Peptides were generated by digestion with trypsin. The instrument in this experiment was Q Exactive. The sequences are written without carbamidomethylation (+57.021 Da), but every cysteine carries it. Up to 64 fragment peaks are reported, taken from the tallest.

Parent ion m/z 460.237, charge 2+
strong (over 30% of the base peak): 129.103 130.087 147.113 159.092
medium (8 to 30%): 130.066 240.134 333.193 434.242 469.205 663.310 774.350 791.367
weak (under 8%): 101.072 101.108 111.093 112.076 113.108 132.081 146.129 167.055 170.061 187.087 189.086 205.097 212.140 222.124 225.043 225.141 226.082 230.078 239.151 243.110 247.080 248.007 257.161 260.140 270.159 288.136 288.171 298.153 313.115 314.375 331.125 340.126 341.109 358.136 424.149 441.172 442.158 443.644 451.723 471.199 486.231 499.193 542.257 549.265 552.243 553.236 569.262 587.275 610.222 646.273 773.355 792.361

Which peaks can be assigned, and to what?
imm. Q = 101.07, a1 = 101.11, y1-H2O = 129.10, y1-NH3 = 130.09, y1 = 147.11, imm. W = 159.09, internal ND = 230.08, b2-H2O = 239.15, b2-NH3 = 240.13, internal QN = 243.11, b2 = 257.16, internal TW-CO = 260.14, internal TW = 288.14, internal NDT-H2O = 313.12, internal NDT = 331.13, y2 = 333.19, internal QND = 358.14, y3 = 434.24, precursor-NH3(2+) = 451.72, b4-NH3 = 469.21, b4 = 486.23, y4 = 549.27, b5-H2O = 569.26, b5 = 587.28, y5 = 663.31, b6 = 773.36, y6-NH3 = 774.35, y6 = 791.37

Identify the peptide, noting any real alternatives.
KQNDTWK (0.99)

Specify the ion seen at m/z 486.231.
m/z 486.231 represents b4, namely the first 4 residues (KQND), charge 1+.

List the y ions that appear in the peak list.
y1, y2, y3, y4, y5 and y6.